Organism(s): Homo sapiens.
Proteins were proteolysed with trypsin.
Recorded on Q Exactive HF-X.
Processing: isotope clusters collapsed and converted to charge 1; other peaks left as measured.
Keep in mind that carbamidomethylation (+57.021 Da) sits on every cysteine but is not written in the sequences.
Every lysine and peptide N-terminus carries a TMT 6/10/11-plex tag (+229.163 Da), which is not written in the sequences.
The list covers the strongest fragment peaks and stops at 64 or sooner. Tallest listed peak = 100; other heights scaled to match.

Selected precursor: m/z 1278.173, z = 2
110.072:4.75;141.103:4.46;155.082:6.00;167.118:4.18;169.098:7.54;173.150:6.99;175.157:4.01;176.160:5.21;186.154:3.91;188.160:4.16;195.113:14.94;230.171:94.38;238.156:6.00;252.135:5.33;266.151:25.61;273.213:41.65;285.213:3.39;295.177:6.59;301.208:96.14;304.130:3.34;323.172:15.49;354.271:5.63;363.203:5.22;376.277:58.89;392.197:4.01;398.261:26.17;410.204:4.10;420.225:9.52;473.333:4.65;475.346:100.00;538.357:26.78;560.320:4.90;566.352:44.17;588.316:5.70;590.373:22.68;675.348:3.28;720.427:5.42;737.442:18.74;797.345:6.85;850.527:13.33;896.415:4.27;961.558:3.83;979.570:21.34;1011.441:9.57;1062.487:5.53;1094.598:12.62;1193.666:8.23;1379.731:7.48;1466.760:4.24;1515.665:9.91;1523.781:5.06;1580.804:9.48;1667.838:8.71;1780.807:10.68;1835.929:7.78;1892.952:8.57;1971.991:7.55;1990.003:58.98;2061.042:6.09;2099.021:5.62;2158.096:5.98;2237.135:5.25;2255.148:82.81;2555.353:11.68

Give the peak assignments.
  475.346 y2
  301.208 b1
  230.171 whole tag
  2255.148 y21
  1990.003 y18
  376.277 y1
  566.352 b4
  273.213 a1
  538.357 a4
  398.261 b2
  266.151 int PPA
  590.373 y3
  979.570 y6
  737.442 y4
  323.172 int PAPG
  195.113 int PP
  850.527 y5
  1094.598 y7
  2555.353 precursor
  420.225 int PPAPG
  1580.804 y13
  1667.838 y14
  1892.952 y17
  1193.666 y8
  1835.929 y16
  1971.991 y18-H2O
  169.098 int PA
  1379.731 y10
  2061.042 y19
  155.082 int PG
  2158.096 y20
  720.427 b6
  252.135 int PGP
  2237.135 y21-H2O
  363.203 int PPAP
  1523.781 y12
  141.103 int PA-CO
  1466.760 y11
  167.118 int PP-CO
  410.204 int PGPAS
  961.558 y6-H2O

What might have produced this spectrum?
APPAPGPASGGSGEVDELFDVK 99%

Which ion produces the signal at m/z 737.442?
At m/z 737.442 the ion is y4, which denotes the last 4 residues (FDVK), charge 1+.

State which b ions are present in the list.
b1, b2, b4 and b6.